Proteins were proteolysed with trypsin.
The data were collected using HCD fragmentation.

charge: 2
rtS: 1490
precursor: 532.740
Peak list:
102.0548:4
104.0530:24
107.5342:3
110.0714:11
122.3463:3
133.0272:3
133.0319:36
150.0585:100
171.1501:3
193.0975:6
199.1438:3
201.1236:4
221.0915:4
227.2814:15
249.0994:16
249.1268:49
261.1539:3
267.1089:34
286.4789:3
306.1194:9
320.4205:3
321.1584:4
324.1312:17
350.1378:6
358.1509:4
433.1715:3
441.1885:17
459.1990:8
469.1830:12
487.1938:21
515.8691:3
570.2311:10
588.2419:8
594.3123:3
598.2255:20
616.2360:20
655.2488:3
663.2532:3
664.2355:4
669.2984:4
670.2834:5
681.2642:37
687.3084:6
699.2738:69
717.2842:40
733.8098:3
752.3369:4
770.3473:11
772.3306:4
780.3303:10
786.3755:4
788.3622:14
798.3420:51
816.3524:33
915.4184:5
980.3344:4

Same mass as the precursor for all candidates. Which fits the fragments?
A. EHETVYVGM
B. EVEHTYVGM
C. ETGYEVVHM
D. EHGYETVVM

It is D, EHGYETVVM. b and y ions matched: 4 for A, 2 for B, 2 for C and 9 for D.

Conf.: confident
Marked peaks:
102.05 → a1
104.05 → Imm-M
110.07 → Imm-H
150.06 → y1
171.15 → internal VV-CO
193.10 → internal GY-CO
199.14 → internal VV
201.12 → internal TV
221.09 → internal GY
249.10 → b2-H2O
249.13 → y2
267.11 → b2
306.12 → b3-H2O
324.13 → b3
350.14 → b6-H2O²⁺
358.15 → internal HGY
459.20 → a4
469.18 → b4-H2O
487.19 → b4
588.24 → a5
598.23 → b5-H2O
616.24 → b5
699.27 → b6-H2O
717.28 → b6
788.36 → a7
798.34 → b7-H2O
816.35 → b7
915.42 → b8